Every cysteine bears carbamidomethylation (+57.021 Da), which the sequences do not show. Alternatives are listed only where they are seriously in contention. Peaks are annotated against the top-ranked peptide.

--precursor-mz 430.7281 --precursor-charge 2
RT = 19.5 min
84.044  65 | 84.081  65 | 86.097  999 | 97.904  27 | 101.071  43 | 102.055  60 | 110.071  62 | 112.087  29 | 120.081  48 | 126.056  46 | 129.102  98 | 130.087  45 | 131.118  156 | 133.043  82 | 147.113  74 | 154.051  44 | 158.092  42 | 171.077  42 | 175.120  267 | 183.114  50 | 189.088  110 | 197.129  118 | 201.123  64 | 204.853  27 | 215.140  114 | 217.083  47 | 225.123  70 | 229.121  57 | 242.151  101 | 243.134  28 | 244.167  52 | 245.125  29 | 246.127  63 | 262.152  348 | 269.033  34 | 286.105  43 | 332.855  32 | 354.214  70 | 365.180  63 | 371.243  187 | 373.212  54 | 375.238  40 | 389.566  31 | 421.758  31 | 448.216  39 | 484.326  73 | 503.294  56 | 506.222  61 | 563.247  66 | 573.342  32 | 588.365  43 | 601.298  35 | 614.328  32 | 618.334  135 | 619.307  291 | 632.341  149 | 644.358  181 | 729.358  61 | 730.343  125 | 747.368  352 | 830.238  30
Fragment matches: 86.10 = L/I immonium | 747.37 = y6 | 262.15 = y2 | 619.31 = y5 | 175.12 = y1 | 730.34 = y6-17 | 215.14 = int LE-28 | 242.15 = b2 | 225.12 = b2-17 | 84.04 = E-18 immonium | 365.18 = y6-18^2+ | 506.22 = y4 | 729.36 = y6-18 | 102.06 = E immonium | 101.07 = Q immonium | 158.09 = y1-17 | 601.30 = y5-18 | 112.09 = R-17 immonium | 245.13 = y2-17 | 243.13 = int LE
Peptide matches:
* LQLEDSR	0.98
Modifications: none; Formula: C35H61N11O14; Share of listed intensity explained: 54%; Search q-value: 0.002; Observed mass: 859.442 Da; Order not shown by the fragments: E4-D5

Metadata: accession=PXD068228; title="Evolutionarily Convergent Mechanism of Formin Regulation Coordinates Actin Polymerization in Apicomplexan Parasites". Origin (species): Toxoplasma gondii ME49. Recorded for this sample: strain: ME49; extract: in-gel tryptic digest. Protease for the digest: trypsin. The data come from Orbitrap Eclipse.